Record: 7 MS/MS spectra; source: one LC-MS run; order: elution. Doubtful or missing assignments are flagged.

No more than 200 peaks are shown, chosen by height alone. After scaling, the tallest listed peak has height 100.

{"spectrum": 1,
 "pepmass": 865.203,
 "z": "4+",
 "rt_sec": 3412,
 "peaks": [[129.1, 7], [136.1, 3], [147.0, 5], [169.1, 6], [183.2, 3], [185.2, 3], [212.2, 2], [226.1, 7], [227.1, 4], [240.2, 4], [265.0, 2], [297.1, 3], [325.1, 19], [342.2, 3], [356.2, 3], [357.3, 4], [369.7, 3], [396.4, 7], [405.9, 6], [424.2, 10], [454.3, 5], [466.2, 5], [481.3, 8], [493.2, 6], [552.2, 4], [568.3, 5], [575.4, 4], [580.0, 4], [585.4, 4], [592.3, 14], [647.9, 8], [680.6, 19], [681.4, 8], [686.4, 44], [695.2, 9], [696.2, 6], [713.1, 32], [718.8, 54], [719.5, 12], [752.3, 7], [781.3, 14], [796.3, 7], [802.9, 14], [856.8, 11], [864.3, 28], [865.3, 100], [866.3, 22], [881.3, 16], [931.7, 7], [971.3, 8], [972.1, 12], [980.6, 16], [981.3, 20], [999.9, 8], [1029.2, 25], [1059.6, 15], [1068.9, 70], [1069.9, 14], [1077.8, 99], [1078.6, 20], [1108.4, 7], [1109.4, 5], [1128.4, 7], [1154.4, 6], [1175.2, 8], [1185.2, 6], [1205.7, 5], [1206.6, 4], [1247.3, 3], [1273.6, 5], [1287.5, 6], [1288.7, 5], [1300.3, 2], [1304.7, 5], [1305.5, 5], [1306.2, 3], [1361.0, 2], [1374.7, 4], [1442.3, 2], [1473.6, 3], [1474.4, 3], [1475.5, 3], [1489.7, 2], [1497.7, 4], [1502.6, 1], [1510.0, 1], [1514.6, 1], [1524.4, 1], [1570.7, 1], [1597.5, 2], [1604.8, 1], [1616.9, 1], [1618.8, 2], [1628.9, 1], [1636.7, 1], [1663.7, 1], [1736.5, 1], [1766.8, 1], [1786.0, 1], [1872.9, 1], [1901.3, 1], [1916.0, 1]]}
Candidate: QSGPQSQPAPLNVPPPAAPVLGTVNDEN(deam)RRPPR - 0.60; alternatively QSGPQSQPAPLNVPPPAAPVLGTVN(deam)DENRRPPR - 0.10; alternatively QSGPQSQPAPLNVPPPAAPVLGTVNDENR(cit)RPPR - 0.10
Measured neutral mass: 3456.783 Da
Marked peaks for the leading candidate: [(185.2, "y(3)^2"), (342.2, "a(4)"), (481.3, "b(5)-NH3"), (568.3, "b(6)-NH3"), (585.4, "b(6)"), (592.3, "y(16)-H2O^3 or y(16)-NH3^3"), (680.6, "y(19)-H2O^3"), (686.4, "y(19)^3"), (695.2, "b(7)-H2O"), (713.1, "b(7) or y(20)-H2O^3"), (718.8, "y(20)^3"), (796.3, "y(6)"), (881.3, "b(9)"), (980.6, "y(18)^2"), (1029.2, "y(19)^2"), (1068.9, "y(20)-H2O^2"), (1077.8, "y(20)^2"), (1154.4, "y(9)"), (1175.2, "y(22)-H2O^2"), (1205.7, "b(12)"), (1206.6, "b(12)+i"), (1304.7, "b(13)"), (1305.5, "b(13)+i")]

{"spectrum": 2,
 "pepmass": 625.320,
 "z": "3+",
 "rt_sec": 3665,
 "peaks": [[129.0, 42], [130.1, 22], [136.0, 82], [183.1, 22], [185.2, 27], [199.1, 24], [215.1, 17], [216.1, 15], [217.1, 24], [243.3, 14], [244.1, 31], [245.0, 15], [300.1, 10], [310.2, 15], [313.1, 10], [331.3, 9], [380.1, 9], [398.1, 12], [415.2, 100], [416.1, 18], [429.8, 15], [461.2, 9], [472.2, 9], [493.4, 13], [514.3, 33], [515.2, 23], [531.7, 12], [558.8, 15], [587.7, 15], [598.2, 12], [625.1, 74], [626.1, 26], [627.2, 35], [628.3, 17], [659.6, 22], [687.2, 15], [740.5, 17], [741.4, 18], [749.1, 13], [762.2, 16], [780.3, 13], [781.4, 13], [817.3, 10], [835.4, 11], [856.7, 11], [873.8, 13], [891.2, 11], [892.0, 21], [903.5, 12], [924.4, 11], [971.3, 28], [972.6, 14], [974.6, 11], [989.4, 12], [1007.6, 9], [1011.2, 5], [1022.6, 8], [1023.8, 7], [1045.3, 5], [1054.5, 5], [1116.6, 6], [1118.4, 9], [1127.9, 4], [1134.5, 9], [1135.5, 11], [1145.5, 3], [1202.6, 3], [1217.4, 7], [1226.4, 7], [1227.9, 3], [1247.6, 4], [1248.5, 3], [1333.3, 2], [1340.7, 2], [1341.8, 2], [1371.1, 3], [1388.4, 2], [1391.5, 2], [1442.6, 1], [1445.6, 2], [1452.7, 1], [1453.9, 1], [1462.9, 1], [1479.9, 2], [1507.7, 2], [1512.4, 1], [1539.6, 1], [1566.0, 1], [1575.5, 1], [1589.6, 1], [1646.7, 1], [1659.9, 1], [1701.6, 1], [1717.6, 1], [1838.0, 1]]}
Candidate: N(deam)AGRDNTTAAAAVKTADPK selected as M+1 - 0.50; alternatively DEEDKSGPIYIIVPNGK - 0.20; alternatively NAGRDN(deam)TTAAAAVKTADPK selected as M+1 - 0.05
Measured neutral mass: 1872.938 Da (M+1 peak)
Marked peaks for the leading candidate: [(129.0, "y(1)-H2O"), (244.1, "y(2) or b(3)"), (415.2, "y(8)^2"), (659.6, "y(6)"), (740.5, "y(7)-H2O"), (741.4, "y(7)-NH3"), (749.1, "b(16)-H2O^2"), (971.3, "y(10)"), (1340.7, "y(14)-H2O"), (1341.8, "y(14)-NH3")]

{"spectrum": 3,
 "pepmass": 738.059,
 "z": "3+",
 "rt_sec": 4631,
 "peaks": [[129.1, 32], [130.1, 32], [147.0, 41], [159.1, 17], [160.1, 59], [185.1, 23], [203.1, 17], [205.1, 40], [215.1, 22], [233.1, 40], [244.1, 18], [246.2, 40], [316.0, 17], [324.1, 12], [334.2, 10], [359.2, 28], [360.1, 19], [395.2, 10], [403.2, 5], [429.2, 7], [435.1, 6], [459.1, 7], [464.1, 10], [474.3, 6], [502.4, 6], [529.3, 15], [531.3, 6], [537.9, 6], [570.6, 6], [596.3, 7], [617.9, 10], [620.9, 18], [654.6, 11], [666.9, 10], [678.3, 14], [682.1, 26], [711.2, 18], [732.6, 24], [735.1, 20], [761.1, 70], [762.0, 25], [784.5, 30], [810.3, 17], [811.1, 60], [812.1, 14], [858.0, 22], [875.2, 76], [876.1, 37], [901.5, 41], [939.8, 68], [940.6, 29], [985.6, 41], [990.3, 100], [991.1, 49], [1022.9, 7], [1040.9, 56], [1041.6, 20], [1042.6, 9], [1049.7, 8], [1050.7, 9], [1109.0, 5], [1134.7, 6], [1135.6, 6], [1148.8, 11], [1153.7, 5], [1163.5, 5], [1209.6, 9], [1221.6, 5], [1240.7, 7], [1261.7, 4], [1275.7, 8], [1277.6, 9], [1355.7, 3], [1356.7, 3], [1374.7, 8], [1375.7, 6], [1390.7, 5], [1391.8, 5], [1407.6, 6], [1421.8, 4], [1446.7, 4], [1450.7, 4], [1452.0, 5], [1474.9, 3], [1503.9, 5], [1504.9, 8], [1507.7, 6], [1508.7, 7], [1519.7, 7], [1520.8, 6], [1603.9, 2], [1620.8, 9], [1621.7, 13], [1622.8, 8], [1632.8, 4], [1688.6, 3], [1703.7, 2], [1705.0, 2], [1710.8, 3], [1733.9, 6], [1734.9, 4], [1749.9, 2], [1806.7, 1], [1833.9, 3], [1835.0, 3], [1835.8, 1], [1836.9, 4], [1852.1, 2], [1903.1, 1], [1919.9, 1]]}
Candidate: MTTEEVTSYRLELEGIIVK selected as M+1 - 0.99
Measured neutral mass: 2211.155 Da (M+1 peak)
Marked peaks: [(129.1, "y(1)-H2O"), (147.0, "y(1)"), (205.1, "a(2)"), (215.1, "b(2)-H2O"), (233.1, "b(2)"), (246.2, "y(2)"), (316.0, "b(3)-H2O"), (334.2, "b(3)"), (359.2, "y(3)"), (529.3, "y(5)"), (666.9, "y(11)^2"), (761.1, "y(13)^2"), (810.3, "y(14)^2"), (875.2, "y(15)^2"), (939.8, "y(16)^2"), (990.3, "y(17)^2"), (1040.9, "y(18)^2")]

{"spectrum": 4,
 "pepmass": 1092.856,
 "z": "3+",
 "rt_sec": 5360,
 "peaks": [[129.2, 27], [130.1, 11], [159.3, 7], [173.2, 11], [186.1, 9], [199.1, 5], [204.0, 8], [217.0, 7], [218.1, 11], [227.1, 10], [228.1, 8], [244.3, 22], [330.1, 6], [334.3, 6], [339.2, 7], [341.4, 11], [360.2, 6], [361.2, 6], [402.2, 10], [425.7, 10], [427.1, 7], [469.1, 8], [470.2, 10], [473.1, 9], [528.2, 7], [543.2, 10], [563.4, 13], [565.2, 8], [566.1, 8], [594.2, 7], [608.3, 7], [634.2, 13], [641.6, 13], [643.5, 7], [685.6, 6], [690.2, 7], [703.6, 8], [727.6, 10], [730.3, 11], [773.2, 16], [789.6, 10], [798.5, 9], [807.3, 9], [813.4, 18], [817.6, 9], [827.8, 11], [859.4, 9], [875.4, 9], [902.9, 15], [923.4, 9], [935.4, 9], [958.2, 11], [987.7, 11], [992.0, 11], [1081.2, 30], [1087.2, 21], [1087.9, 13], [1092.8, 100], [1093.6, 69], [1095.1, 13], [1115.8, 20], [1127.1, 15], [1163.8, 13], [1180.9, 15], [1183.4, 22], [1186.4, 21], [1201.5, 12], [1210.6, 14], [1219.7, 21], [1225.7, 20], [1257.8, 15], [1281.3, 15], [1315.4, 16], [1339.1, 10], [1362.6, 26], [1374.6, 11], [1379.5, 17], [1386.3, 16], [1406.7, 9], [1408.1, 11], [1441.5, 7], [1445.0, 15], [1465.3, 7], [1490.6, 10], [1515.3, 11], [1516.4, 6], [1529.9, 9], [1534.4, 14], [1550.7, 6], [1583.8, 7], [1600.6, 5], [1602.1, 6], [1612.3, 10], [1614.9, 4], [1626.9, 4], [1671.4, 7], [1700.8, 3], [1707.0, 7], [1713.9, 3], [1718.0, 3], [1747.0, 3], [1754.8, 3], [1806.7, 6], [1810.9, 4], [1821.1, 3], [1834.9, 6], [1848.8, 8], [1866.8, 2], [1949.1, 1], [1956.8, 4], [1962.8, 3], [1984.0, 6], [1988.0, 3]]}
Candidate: RALEQQ(deam)AEEMKTQLEELEDELQATEDAK - 0.30; alternatively RALEQ(deam)QAEEMKTQLEELEDELQATEDAK - 0.30; alternatively RALEQQAEEMKTQLEELEDELQATEDAK selected as M+1 - 0.25; alternatively RALEQQAEEMKTQ(deam)LEELEDELQATEDAK - 0.05
Measured neutral mass: 3275.546 Da
Marked peaks for the leading candidate: [(129.2, "a(1) or y(1)-H2O"), (218.1, "y(2)"), (341.4, "b(3)"), (470.2, "b(4)"), (563.4, "y(5)"), (594.2, "b(10)^2"), (634.2, "y(6)"), (773.2, "b(13)^2"), (798.5, "b(7)"), (875.4, "y(8)"), (1087.2, "parent-H2O^3"), (1201.5, "b(20)^2"), (1408.1, "b(24)^2"), (1490.6, "y(13)")]

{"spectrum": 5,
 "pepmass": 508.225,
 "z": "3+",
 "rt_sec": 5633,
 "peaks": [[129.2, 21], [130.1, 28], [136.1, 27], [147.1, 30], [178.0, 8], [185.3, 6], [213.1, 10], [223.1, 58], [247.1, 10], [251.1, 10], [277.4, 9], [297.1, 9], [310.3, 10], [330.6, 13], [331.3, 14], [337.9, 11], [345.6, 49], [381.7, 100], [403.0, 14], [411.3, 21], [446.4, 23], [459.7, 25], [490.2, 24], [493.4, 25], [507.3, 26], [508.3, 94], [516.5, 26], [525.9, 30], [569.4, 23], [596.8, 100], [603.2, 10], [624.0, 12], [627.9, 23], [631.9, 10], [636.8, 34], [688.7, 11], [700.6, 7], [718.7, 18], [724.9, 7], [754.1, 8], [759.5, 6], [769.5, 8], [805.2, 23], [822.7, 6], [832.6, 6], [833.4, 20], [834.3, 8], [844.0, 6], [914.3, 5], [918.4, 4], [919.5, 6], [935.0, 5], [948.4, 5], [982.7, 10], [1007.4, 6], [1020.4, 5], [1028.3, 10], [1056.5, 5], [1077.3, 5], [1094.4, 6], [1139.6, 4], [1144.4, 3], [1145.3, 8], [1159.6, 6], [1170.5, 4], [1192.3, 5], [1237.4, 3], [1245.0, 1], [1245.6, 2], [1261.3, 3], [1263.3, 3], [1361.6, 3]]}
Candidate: SYLNMDAIMDAIK, carrying a calcium ion in place of two protons (+37.947 Da) at an undetermined site - 0.90
Protein: Propionyl-CoA carboxylase alpha chain, mitochondrial (pcca.L, A0A1L8HH71); Species: Xenopus laevis; Measured neutral mass: 1521.653 Da
Marked peaks: [(129.2, "y(1)-H2O"), (130.1, "y(1)-NH3"), (136.1, "imm Y"), (147.1, "y(1)"), (223.1, "a(2)"), (251.1, "b(2)"), (331.3, "y(3)"), (345.6, "y(6)^2"), (381.7, "b(6)^2 or y(7)^2"), (446.4, "y(4)"), (596.8, "b(10)^2"), (627.9, "y(11)-H2O^2"), (636.8, "y(11)^2"), (688.7, "b(12)^2"), (718.7, "y(12)^2"), (833.4, "b(7)"), (834.3, "b(7)+i"), (914.3, "y(8)"), (1077.3, "b(9)"), (1159.6, "y(10)"), (1245.6, "b(11)-H2O")]

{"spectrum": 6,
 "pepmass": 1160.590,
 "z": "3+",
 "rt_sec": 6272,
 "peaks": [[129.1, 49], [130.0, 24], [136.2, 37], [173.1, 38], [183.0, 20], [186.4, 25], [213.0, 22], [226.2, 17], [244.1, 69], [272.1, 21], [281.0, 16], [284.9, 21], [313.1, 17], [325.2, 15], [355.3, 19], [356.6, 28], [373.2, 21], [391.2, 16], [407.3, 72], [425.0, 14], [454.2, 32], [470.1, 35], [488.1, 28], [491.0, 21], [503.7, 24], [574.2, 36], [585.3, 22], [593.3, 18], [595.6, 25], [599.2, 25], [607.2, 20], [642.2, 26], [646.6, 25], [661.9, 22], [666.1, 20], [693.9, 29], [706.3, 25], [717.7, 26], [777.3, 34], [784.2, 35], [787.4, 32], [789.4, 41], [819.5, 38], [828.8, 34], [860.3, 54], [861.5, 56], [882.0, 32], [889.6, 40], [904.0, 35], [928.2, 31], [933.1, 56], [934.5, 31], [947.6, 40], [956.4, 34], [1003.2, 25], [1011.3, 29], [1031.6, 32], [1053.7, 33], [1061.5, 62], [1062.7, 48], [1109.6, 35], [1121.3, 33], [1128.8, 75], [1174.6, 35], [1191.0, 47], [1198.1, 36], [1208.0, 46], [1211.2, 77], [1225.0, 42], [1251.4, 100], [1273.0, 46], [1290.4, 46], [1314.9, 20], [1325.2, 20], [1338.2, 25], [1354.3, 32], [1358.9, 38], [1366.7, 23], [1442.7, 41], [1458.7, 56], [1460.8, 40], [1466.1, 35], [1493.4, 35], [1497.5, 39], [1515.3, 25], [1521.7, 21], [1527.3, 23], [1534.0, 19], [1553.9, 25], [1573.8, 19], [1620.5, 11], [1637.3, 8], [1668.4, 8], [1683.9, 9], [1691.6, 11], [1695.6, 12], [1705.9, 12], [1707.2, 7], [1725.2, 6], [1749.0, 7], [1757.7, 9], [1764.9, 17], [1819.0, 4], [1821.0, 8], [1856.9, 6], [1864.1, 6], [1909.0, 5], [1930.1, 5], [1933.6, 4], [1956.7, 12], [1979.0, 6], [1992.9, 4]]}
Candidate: AAETDPGMVHLALGNDLTTLGLNLNSPENLYPK selected as M+1 - 0.98
Measured neutral mass: 3478.748 Da (M+1 peak)
Marked peaks: [(129.1, "y(1)-H2O"), (136.2, "imm Y"), (226.2, "y(2)-H2O"), (244.1, "y(2)"), (272.1, "b(3)"), (373.2, "b(4)"), (407.3, "y(3)"), (488.1, "b(5)"), (585.3, "b(6)"), (642.2, "b(7)"), (860.3, "y(7)"), (904.0, "b(18)^2"), (947.6, "y(8)"), (1011.3, "b(20)^2"), (1061.5, "y(9)"), (1062.7, "y(9)+i"), (1174.6, "y(10)"), (1358.9, "b(27)^2"), (1458.7, "y(13)"), (1553.9, "y(29)^2"), (1695.6, "y(32)-H2O^2"), (1705.9, "b(17)")]

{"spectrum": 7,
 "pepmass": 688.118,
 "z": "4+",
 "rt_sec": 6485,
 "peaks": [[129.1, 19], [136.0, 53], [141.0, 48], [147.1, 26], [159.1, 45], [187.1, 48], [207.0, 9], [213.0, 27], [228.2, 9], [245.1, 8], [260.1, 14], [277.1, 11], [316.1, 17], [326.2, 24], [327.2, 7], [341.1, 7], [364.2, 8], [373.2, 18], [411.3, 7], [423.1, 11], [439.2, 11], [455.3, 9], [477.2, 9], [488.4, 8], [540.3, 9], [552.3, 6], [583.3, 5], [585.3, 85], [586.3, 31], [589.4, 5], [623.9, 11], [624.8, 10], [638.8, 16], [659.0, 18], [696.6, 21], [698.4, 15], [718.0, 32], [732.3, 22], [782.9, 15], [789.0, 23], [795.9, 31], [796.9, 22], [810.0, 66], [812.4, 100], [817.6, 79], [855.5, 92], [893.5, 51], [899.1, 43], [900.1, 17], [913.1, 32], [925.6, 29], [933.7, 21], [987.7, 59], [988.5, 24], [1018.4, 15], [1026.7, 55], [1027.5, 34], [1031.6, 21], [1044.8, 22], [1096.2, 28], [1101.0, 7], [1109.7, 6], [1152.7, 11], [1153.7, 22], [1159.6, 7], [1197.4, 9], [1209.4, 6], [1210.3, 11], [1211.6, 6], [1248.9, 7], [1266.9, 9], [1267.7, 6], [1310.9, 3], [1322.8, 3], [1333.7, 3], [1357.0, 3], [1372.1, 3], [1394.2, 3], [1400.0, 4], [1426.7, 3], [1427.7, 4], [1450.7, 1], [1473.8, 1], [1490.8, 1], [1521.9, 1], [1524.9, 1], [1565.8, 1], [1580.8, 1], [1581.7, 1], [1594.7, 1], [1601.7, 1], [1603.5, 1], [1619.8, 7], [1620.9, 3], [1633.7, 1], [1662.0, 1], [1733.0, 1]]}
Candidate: unassigned
Measured neutral mass: 2748.443 Da

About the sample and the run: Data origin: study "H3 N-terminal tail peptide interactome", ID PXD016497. The sample material stems from Xenopus laevis. Experimental condition: material: egg extract; extract: biotinylated H3.3 N-terminal tail peptide pull-down, streptavidin beads. Proteolysis was carried out with trypsin. Tandem mass spectra were obtained on Orbitrap Fusion by means of HCD fragmentation. Expect fragment mass errors of up to 0.5 m/z.